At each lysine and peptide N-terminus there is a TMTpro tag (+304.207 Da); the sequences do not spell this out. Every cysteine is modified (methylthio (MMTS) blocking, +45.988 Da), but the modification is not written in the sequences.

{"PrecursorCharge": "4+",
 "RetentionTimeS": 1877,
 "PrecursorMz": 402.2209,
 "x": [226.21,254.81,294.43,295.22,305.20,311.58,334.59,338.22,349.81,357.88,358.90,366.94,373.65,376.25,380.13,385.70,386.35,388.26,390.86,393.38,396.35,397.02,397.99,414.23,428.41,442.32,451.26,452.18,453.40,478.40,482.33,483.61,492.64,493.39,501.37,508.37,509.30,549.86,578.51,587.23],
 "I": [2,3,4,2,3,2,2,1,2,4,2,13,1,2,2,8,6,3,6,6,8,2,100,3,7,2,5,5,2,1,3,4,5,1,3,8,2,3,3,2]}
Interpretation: FHEHENGK
Match confidence: 0.98
Also possible: none found
Elemental formula: C59[13C]14H110N16[15N]4O20
Error: -0.7 ppm
Source protein: Ubiquitin carboxyl-terminal hydrolase 42 (USP42, Q9H9J4)
Protein positions: 1151-1158
Explained peaks: 366.94 = b6+++ | 385.70 = y7+++ | 397.99 = precursor-H2O++++ | 451.26 = y1+ | 508.37 = y2+

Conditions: The sample originates from Homo sapiens. The study used BioID proximity labelling to identify proteins near the receptor tyrosine kinase ALK in neuroblastoma cells. Cells expressing inducible ALK-BirA* fusions were stimulated with ALKAL ligands with or without the ALK inhibitor lorlatinib. Biotinylated proteins were pulled down and quantified by TMT multiplexing. Sample conditions: strain: neuroblastoma cell line expressing inducible ALK-BirA*; material: cells; extract: streptavidin pull-down of biotinylated proteins. Enzyme: trypsin. MS2 spectra: CID, acquired on Orbitrap Fusion Lumos. Fragment m/z values are accurate only to about 0.5.